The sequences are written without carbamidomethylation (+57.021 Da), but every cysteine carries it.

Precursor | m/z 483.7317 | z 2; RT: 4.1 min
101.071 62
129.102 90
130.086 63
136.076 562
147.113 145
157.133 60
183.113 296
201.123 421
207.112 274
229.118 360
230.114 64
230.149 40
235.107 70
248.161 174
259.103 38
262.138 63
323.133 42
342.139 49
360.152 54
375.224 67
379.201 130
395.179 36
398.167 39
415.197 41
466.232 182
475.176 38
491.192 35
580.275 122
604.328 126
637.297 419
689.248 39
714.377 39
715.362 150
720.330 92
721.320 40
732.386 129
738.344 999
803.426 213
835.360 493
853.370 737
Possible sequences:
1. LDTGNSMTK, probability 0.99
Monoisotopic mass: 965.4488 Da | Matched intensity: 65% | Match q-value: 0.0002 | Precursor neutral mass: 965.449 Da | Stretches of unproven order: none
Annotated peaks: 129.102 = y1-H2O | 130.086 = y1-NH3 | 147.113 = y1 | 201.123 = a2 | 229.118 = b2 | 230.149 = y2-H2O | 248.161 = y2 | 259.103 = internal GNS | 360.152 = internal TGNS | 379.201 = y3 | 466.232 = y4 | 580.275 = y5 | 637.297 = y6 | 720.330 = y7-H2O | 721.320 = y7-NH3 | 738.344 = y7 | 835.360 = y8-H2O | 853.370 = y8

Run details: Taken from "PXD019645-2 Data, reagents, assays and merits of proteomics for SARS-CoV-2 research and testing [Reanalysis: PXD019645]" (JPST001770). Cell line proteomes, deep-scale with peptide fractionation; LC-MS/MS on an Orbitrap Fusion Lumos; reanalysed with MaxQuant. Proteolytic enzyme: trypsin. Instrument | Orbitrap Fusion Lumos.